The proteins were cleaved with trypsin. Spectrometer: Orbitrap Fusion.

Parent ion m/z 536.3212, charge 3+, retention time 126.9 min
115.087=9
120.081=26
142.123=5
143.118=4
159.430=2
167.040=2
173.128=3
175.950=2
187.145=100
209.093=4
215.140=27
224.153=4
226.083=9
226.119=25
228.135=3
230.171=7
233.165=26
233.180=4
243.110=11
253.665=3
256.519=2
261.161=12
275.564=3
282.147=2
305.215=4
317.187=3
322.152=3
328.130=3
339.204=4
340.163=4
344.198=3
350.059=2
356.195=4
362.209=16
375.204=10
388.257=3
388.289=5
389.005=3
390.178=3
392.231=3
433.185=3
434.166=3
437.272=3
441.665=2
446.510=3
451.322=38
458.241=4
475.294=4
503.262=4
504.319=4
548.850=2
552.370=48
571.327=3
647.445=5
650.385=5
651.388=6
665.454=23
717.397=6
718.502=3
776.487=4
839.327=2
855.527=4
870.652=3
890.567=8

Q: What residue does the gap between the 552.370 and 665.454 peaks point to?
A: Measured gap 113.084 versus residue mass 113.084: a match to leucine or isoleucine (L/I).

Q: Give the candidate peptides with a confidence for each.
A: {"TIFINQPQLTK(tmtpro)": "99%"}

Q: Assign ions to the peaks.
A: 187.15 a2, 552.37 y2, 451.32 y1, 215.14 b2, 233.17 int(IF-CO), 120.08 immonium F, 226.12 int(QP), 665.45 y3, 362.21 b3, 261.16 int(IF), 243.11 int(NQ), 375.20 int(FIN), 890.57 y5, 717.40 b6, 647.45 y3-H2O, 305.22 whole tag, 339.20 int(PQL), 340.16 int(NQP), 503.26 int(FINQ), 356.20 int(INQ), 475.29 b4, 776.49 y4-NH3, 388.26 y4-H2O^2, 437.27 y5-NH3^2, 344.20 b3-H2O, 571.33 b5-H2O, 228.14 int(IN)

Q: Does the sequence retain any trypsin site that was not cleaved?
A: None.

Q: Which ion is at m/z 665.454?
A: At m/z 665.454 the ion is y3, which denotes the last 3 residues (LTK), charge 1+.